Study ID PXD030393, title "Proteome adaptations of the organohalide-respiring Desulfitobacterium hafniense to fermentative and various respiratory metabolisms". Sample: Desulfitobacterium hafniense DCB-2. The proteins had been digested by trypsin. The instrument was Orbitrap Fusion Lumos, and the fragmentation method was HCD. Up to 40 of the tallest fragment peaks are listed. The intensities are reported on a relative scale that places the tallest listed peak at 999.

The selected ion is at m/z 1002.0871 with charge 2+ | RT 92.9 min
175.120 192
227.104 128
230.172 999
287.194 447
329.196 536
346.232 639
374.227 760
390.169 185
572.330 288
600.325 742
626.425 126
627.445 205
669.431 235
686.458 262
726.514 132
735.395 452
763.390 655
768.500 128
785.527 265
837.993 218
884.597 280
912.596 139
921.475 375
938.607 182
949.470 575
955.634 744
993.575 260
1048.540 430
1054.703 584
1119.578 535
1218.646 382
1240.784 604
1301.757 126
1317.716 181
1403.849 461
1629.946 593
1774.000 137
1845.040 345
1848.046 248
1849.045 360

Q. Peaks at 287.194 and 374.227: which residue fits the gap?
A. With a residue mass of 87.032, serine (S) matches the gap of 87.033.

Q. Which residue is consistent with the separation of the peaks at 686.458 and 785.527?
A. With a residue mass of 99.068, valine (V) matches the gap of 99.069.

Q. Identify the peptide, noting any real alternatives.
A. {"(tmt)-GSPEYWVAVVK(tmt)PGR": "confident"}

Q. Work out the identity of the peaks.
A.
- 175.120: y1
- 329.196: y3
- 686.458: y4
- 785.527: y5
- 884.597: y6
- 955.634: y7
- 1054.703: y8
- 1240.784: y9
- 1403.849: y10
- 1629.946: y12
- 287.194: b1
- 374.227: b2
- 600.325: b4
- 763.390: b5
- 949.470: b6
- 1048.540: b7
- 1119.578: b8
- 1218.646: b9
- 1317.716: b10
- 837.993: b11++
- 669.431: y4-NH3
- 768.500: y5-NH3
- 938.607: y7-NH3
- 346.232: a2
- 572.330: a4
- 735.395: a5
- 921.475: a6
- 993.575: precursor-NH3++
- 227.104: internal PE
- 390.169: internal PEY
- 627.445: internal AVVK(tmt)
- 230.172: tag ion

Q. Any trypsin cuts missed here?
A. No missed sites.